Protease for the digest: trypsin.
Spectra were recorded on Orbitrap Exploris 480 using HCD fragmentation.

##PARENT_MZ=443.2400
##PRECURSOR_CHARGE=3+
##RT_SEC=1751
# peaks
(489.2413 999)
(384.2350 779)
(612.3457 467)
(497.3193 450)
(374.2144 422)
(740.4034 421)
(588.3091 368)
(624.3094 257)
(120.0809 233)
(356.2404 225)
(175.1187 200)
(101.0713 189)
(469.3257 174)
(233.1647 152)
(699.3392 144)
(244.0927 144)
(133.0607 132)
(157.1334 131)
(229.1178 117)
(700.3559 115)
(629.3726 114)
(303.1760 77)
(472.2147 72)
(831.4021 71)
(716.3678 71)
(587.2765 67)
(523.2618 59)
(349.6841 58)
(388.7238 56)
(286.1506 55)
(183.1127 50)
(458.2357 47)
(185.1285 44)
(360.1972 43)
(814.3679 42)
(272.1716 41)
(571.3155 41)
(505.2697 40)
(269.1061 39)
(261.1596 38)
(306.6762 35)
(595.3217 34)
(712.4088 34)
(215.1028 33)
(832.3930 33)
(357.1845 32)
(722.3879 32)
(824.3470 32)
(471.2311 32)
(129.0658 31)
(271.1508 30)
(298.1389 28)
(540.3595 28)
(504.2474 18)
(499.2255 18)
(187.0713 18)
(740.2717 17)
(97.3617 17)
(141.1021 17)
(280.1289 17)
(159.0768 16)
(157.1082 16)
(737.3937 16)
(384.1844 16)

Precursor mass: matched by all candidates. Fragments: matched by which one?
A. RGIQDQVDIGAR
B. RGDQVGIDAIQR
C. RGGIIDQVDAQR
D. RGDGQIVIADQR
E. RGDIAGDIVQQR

Which one? C, RGGIIDQVDAQR. Matched b and y ions by option: 3 for A, 2 for B, 13 for C, 3 for D and 2 for E.

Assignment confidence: 0.99
Peak annotations:
y4	489.2413
b4	384.2350
b6	612.3457
b5	497.3193
y3	374.2144
b7	740.4034
y5	588.3091
a4	356.2404
y1	175.1187
imm. Q	101.0713
a5	469.3257
y6-NH3	699.3392
internal-DQ	244.0927
internal-ID	229.1178
y2	303.1760
y4-NH3	472.2147
y7	831.4021
y6	716.3678
y6-H2O(2+)	349.6841
y2-NH3	286.1506
y7-NH3	814.3679
b6(2+)	306.6762
b6-NH3	595.3217
a7	712.4088
internal-VD	215.1028
y3-NH3	357.1845
b7-H2O	722.3879
y4-H2O	471.2311
b3	271.1508
internal-DA	187.0713
internal-DA-CO	159.0768
y1-H2O	157.1082
Likely co-fragmented peptide: FLTYGQR (2+), giving b2 261.1596, y3 360.1972, y4 523.2618, y5 624.3094, y6 737.3937